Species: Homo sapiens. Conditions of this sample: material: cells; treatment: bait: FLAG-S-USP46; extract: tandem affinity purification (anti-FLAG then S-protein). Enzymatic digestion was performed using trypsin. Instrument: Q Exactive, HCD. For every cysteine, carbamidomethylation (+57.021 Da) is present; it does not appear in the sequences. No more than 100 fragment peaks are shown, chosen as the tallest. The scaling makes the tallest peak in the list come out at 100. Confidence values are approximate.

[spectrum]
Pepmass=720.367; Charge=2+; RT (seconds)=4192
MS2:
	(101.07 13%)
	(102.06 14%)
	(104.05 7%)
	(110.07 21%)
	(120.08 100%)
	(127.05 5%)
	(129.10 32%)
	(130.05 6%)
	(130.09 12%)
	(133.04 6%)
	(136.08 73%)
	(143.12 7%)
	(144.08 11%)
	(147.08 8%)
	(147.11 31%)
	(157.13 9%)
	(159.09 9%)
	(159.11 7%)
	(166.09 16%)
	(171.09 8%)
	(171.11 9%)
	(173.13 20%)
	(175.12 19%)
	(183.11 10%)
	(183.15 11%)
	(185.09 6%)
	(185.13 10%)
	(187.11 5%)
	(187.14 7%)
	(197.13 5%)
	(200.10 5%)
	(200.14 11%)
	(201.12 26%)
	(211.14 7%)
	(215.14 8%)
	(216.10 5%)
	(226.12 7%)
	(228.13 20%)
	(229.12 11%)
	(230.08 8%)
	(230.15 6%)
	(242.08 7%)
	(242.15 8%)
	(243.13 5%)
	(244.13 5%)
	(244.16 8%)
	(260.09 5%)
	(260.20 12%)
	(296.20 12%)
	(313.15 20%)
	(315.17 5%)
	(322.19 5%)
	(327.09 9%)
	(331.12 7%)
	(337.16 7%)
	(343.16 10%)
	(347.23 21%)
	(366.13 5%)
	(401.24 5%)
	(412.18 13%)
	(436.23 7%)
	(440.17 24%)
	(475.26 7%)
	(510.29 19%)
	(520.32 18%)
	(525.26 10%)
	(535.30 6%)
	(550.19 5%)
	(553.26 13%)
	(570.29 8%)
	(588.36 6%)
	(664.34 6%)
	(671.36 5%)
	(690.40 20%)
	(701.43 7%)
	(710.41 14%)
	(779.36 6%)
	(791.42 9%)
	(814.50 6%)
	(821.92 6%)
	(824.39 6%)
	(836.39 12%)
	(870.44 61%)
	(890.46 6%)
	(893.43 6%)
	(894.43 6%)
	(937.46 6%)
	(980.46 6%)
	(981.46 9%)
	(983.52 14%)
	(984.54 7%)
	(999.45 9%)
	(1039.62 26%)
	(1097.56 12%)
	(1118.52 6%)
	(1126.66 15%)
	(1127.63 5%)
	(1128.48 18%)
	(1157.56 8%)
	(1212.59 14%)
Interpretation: GGLDNICSIYSLK
P(correct): 99%
Elemental formula: C62H102N16O21S
Intensity explained: 33%
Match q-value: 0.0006
From protein: Guanine nucleotide-binding protein G(I)/G(S)/G(T) subunit beta-2 (GNB2, P62879)
Protein positions: 115-127
Species: Homo sapiens
Neutral mass: 1438.719 Da
Peptide ends: one end was not made by the enzyme
Order taken from the database: G1-L3, S8-I9
Peaks accounted for:
136.08  Y immonium
870.44  y7
129.10  y1-H2O
147.11  y1
440.17  b5-NH3
347.23  y3
228.13  b3
510.29  y4
710.41  y6
983.52  y8
1212.59  y10
553.26  b6-NH3
130.09  y1-NH3
260.20  y2
1097.56  y9
200.14  a3
343.16  b4
570.29  b6
133.04  C(cam) immonium
315.17  a4